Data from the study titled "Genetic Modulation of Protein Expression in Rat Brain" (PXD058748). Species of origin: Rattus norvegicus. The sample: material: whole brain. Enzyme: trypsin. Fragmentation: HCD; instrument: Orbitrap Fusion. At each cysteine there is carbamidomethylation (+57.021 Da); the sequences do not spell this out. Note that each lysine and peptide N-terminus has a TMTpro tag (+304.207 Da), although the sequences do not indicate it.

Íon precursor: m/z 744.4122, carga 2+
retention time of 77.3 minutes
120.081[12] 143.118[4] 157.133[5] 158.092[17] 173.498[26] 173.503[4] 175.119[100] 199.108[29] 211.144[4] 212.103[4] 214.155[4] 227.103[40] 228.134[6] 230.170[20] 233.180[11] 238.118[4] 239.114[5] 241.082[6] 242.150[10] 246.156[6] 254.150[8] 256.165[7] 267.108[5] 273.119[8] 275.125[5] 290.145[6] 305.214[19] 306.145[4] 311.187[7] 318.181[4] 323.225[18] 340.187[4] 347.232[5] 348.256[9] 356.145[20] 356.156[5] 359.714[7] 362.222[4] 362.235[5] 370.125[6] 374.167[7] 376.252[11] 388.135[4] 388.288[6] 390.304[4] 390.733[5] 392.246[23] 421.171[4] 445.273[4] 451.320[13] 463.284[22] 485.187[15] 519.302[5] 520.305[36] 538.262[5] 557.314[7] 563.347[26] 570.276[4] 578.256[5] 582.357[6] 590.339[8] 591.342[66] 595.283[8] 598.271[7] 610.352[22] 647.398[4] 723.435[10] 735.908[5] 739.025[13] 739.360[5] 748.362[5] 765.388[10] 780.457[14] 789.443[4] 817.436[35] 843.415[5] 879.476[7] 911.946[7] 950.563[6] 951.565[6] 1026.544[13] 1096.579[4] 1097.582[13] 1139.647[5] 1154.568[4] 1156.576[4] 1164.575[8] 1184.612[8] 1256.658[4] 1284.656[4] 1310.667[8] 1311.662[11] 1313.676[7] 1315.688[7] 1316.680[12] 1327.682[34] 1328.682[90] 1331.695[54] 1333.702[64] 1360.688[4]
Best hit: SAFIGIGFTDR (confidence 0.99)
PTMs: only the fixed ones
Calculated monoisotopic mass: 1486.8105 Da
Share of listed intensity explained: 26%
Source protein: Adaptin ear-binding coat-associated protein 1 (Necap1, P69682)
Location: 103-113
Residues the ladder does not order: F8-T9
Ions assigned:
* 120.081 = immonium F
* 158.092 = y(1)-NH3
* 175.119 = y(1)
* 228.134 = int GIG
* 273.119 = y(2)-NH3
* 290.145 = y(2)
* 305.214 = tag ion
* 306.145 = int GFT
* 318.181 = int FIG
* 374.167 = y(3)-NH3
* 392.246 = b(1)
* 421.171 = int GFTD
* 445.273 = b(2)-H2O
* 463.284 = b(2)
* 538.262 = y(4)
* 578.256 = y(5)-NH3
* 582.357 = a(3)
* 595.283 = y(5)
* 610.352 = b(3)
* 723.435 = b(4)
* 748.362 = y(7)-NH3
* 765.388 = y(7)
* 780.457 = b(5)
* 950.563 = b(7)
* 951.565 = b(7) isotope
* 1096.579 = y(10)